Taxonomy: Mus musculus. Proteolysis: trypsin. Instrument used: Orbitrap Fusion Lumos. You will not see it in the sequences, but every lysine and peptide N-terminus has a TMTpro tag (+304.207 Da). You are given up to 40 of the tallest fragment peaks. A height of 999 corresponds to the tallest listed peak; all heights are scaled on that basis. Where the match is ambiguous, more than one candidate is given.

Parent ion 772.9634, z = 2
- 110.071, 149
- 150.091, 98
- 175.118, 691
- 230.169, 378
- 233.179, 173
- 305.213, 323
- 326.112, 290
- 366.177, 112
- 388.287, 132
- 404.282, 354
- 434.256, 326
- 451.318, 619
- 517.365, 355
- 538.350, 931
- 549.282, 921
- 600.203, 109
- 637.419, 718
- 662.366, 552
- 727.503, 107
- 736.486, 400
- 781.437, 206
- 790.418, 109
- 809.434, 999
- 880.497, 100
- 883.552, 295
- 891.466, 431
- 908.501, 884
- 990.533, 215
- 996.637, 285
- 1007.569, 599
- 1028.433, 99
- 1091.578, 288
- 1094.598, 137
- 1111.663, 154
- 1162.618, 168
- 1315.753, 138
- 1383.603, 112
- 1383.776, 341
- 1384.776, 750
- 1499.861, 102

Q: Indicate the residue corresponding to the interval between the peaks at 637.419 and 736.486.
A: The gap amounts to 99.067; the matching residue is valine (V) at residue mass 99.068.

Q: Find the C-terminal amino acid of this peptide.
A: Lysine [K].

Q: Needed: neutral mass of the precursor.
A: In daltons, 1543.912, from (m/z − 1.00728) × 2.

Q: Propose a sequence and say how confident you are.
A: EDLFVVSK 0.99

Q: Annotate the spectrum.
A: [(809.434, "b4"), (538.350, "y2"), (549.282, "b2"), (908.501, "b5"), (637.419, "y3"), (451.318, "y1"), (1007.569, "b6"), (662.366, "b3"), (736.486, "y4"), (434.256, "b1"), (305.213, "cleaved tag"), (883.552, "y5"), (996.637, "y6"), (781.437, "a4"), (1111.663, "y7"), (1094.598, "b7")]

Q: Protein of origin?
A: 1,5-anhydro-D-fructose reductase (Akr1e2, Q9DCT1), residues 62 to 69.